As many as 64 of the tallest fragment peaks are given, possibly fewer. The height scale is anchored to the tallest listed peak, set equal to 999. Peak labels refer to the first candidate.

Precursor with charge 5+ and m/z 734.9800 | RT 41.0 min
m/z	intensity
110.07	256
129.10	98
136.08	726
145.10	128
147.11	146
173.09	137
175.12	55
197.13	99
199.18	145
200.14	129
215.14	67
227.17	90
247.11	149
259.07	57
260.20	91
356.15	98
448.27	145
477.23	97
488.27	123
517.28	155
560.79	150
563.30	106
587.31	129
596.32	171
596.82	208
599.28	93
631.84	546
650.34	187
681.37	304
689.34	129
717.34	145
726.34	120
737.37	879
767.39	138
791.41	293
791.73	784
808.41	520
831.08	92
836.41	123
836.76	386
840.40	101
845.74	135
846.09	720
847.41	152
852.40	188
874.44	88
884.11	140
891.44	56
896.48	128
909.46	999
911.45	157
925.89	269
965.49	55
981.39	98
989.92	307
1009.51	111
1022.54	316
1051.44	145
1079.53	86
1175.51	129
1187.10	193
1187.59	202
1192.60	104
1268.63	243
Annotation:
mz,ion
110.07,H immonium
129.10,y1-H2O+
136.08,Y immonium
145.10,int. TA-CO
147.11,y1+
173.09,int. TA
197.13,int. IT-H2O
199.18,a2+
215.14,int. IT
227.17,b2+
260.20,y2+
448.27,y4+
517.28,b8++
560.79,b9++
563.30,y5+
587.31,b10-H2O++
596.32,b10++
596.82,b10++ iso1
631.84,b11++
650.34,y6+
681.37,b12++
737.37,y7+
767.39,b14++
791.73,b22+++
808.41,y8+
846.09,b23+++
891.44,y9-H2O+
909.46,y9+
1009.51,b18++
1022.54,y10+
1187.10,b22++
1268.63,b23++
ID: LLQHYQLHSAAVN[+0.9840]GLSFHPSGNYLITASSDSTLK
Certainty: 98%
Other possibilities: none found
Mods: deamidation on N13 | Cleavages seen: 19 of 33 | Protein match: POC1 centriolar protein homolog A (POC1A, Q8NBT0) | Residues the ladder does not order: Q3-H8, N13-G14, L15-H18, P19-N22, S31-T32

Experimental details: Origin (species): Homo sapiens. Protease for the digest: trypsin. Method used for fragmentation: HCD.